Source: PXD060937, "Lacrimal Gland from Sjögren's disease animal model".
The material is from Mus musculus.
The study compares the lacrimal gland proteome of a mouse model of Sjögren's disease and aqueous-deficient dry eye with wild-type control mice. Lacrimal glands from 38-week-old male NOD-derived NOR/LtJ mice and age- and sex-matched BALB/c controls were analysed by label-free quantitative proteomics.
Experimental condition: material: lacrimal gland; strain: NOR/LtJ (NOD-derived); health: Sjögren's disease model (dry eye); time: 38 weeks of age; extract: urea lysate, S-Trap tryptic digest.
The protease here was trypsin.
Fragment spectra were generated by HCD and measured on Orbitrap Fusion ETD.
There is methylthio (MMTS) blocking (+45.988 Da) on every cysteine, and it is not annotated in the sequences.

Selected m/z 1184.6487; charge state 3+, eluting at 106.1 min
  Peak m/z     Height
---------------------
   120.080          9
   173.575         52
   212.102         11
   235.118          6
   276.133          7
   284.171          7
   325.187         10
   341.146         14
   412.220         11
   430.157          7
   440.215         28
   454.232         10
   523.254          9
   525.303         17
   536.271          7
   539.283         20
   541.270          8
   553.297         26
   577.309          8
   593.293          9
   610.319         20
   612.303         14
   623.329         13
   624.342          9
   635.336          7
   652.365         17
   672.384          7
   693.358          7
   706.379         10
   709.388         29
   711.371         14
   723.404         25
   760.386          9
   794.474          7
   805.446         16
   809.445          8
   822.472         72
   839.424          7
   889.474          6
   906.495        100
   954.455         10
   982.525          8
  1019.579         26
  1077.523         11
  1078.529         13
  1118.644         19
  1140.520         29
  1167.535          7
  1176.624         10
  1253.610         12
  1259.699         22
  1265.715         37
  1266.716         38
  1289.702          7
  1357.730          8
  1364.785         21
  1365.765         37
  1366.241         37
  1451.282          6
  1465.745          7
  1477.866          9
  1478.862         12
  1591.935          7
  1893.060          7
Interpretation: LPENVVAVPNLSEAVQDADLLVFVIPHQFIHK
Confidence: 90%
Chemical formula: C165H259N41O46
Monoisotopic mass: 3550.9188 Da
Intensity explained: 64%
Bond coverage: 14 of 31
From protein: Glycerol-3-phosphate dehydrogenase 1-like protein (Gpd1l, Q3ULJ0)
Position in protein: 71-102
Species: Mus musculus
Interpreted peaks: 906.495 y(7), 822.472 b(8), 1266.716 y(10) M+1, 1265.715 y(10), 440.215 int PENV, 553.297 b(5), 1019.579 y(8), 723.404 b(7), 1364.785 y(11), 539.283 int PENVV, 610.319 int PENVVA, 1118.644 y(9), 652.365 b(6), 525.303 a(5), 805.446 b(8)-NH3, 341.146 int PEN, 612.303 int PNLSEA, 623.329 int PHQFI, 1478.862 y(12) M+1, 412.220 int PNLS, 212.102 int PN, 706.379 b(7)-NH3, 325.187 int PNL, 454.232 b(4), 1477.866 y(12), 760.386 int PHQFIH, 120.080 imm F, 809.445 y(6), 635.336 b(6)-NH3, 430.157 int QDAD, 794.474 a(8), 284.171 y(2), 536.271 b(5)-NH3, 276.133 int QF, 672.384 y(5), 889.474 y(7)-NH3, 235.118 int PH